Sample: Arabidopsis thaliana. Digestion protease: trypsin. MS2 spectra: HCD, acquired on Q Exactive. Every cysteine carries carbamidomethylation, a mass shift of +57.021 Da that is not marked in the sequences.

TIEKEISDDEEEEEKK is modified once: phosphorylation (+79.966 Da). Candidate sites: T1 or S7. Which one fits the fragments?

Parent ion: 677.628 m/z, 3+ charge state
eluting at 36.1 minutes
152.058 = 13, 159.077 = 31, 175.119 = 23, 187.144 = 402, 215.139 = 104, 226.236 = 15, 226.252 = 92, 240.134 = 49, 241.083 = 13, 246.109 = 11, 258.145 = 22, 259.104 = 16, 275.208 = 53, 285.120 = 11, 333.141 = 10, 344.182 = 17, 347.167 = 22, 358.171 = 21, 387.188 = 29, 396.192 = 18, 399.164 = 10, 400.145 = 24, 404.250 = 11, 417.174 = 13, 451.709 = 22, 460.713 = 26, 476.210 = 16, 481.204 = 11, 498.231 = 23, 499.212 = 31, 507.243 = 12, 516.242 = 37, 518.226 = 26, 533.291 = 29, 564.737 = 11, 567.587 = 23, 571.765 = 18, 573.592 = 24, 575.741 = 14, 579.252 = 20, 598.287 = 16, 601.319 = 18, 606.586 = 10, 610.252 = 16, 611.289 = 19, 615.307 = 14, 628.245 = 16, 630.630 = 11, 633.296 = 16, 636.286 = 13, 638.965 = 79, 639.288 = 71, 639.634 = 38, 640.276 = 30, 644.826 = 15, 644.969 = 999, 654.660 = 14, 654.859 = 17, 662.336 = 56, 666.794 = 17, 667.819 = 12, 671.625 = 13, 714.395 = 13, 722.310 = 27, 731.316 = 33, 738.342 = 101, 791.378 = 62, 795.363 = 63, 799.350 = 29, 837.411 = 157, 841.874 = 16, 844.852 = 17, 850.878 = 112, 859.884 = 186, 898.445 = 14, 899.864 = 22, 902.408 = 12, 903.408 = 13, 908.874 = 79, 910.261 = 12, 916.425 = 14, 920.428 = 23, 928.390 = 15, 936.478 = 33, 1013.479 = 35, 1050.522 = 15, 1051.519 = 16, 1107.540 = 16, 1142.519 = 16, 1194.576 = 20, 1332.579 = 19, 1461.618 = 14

With the modification on S7 there is a fit to b2 at 215.139, b5 at 601.319 and y14++ at 908.874; with it on T1 there is not. The position is S7, as in TIEKEIS[Phospho]DDEEEEEKK.

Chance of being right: 99%
Ion assignments: 644.969 p-H3PO4+++; 187.144 a2; 859.884 y14-H3PO4++; 215.139 b2; 908.874 y14++; 795.363 y13-H3PO4++; 791.378 y6; 662.336 y5; 275.208 y2; 1013.479 b9-H3PO4; 731.316 y12-H3PO4++; 387.188 y6-H2O++; 533.291 y4; 518.226 y8++; 460.713 y7++; 920.428 y7; 451.709 y7-H2O++; 899.864 y14-H2O++; 258.145 y4-H2O++; 1332.579 y11-H3PO4; 601.319 b5; 396.192 y6++; 571.765 b10-H3PO4++; 344.182 b3; 666.794 y11-H3PO4++; 610.252 y10-H3PO4++; 1142.519 b10-H3PO4; 916.425 y15-H3PO4++; 575.741 y9++; 1461.618 y12-H3PO4; 898.445 b8-H3PO4; 636.286 b11-H3PO4++; 671.625 p-H2O+++; 903.408 y7-H2O isotope; 902.408 y7-H2O; 507.243 b9-H3PO4++; 404.250 y3
Probably mixed in: SASGNVVVYEGDR (2+, m/z 676.83): 159.077 b2; 175.119 y1; 246.109 b3; 347.167 y3; 417.174 b5; 476.210 y4; 516.242 b6; 615.307 b7; 738.342 y6; 837.411 y7; 936.478 y8; 1050.522 y9; 1107.540 y10; 1194.576 y11